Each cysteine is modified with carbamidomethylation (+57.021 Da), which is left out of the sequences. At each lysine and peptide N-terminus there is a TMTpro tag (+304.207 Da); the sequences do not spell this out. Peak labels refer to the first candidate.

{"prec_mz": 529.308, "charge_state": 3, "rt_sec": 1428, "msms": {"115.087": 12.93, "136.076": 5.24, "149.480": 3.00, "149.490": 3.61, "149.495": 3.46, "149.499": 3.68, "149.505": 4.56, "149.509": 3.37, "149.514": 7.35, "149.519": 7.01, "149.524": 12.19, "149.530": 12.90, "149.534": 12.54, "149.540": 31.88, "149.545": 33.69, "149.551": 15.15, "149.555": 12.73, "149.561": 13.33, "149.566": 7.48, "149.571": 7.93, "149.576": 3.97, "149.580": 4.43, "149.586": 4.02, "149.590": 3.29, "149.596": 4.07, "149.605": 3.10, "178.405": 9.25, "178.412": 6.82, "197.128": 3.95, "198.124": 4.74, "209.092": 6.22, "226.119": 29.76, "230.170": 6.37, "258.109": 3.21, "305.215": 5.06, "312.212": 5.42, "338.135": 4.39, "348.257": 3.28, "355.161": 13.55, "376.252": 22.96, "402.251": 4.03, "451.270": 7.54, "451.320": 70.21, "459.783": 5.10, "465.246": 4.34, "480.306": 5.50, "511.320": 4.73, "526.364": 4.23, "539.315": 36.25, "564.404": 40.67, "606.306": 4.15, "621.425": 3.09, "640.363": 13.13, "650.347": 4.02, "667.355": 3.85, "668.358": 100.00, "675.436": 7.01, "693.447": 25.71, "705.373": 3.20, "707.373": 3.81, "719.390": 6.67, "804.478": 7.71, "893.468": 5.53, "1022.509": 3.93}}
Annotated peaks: b3 (668.358), y1 (451.320), y2 (564.404), b2 (539.315), int PQ (226.119), y3 (693.447), b1 (376.252), int EPQ (355.161), a3 (640.363), y4-NH3 (804.478), y5-NH3++ (451.270), y3-H2O (675.436), b5 (893.468), imm Y (136.076), y5++ (459.783), whole tag (305.215), int PQ-CO (198.124), a2 (511.320), y4-H2O++ (402.251), b3-H2O (650.347), b6 (1022.509), a1 (348.257), int QE (258.109)
Matches:
* AYEPQELK (0.99)
Mods: only the fixed ones
Elemental formula: C60[13C]14H118N12[15N]4O21
Bond coverage: 6 of 7
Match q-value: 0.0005
Measured neutral mass: 1584.902 Da
Order taken from the database: P4-Q5

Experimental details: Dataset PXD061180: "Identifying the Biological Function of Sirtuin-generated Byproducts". The biological source of the sample is Homo sapiens. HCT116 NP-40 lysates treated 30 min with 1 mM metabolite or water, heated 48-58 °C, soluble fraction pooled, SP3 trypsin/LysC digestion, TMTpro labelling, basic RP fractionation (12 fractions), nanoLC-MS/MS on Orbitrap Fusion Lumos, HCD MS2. Sample conditions: strain: HCT116; material: cell lysate; extract: soluble fraction after 48-58 °C heat gradient; multiplexed treatments: water control, O-acetyl-ADP-ribose, ADP-ribose, nicotinamide, NAD, AMP (1 mM each). Protein cleavage by trypsin. Fragmentation was carried out by HCD, with Orbitrap Fusion Lumos as the instrument.